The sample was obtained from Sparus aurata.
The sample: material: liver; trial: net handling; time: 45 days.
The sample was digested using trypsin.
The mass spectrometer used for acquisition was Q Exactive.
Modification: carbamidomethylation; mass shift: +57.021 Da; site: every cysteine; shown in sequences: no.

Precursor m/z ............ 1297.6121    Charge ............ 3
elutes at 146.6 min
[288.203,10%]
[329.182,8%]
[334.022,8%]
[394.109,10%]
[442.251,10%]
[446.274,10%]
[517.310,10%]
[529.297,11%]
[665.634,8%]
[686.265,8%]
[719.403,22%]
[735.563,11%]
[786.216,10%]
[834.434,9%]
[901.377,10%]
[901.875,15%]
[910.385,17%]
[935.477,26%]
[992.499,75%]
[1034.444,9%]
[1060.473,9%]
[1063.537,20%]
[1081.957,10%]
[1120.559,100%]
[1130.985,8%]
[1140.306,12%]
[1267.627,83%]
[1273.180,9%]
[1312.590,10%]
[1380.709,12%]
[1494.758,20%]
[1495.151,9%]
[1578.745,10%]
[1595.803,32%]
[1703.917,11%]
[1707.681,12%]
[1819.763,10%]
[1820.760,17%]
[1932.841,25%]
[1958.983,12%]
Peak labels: 288.203 = y2, 329.182 = internal TNL, 446.274 = y4, 517.310 = y5, 719.403 = y7, 834.434 = y8, 901.377 = b16-H2O^2+, 901.875 = b16-NH3^2+, 910.385 = b16^2+, 935.477 = y9, 992.499 = y10, 1063.537 = y11, 1120.559 = y12, 1267.627 = y13, 1380.709 = y14, 1494.758 = y15, 1595.803 = y16, 1819.763 = b16, 1820.760 = b16 isotope, 1932.841 = b17, 1958.983 = y19
Sequences that fit:
- EEESSVTDSHFNETNLIYTVTNLFGAGTDTTAGTLR | probable, 90%
Molecular formula: C166H256N44O64
Theoretical neutral mass: 3889.8130 Da
Error: +0.4 ppm
Intensity explained: 75%
Order not shown by the fragments: E1-L16, Y18-V20, G33-T34, L35-R36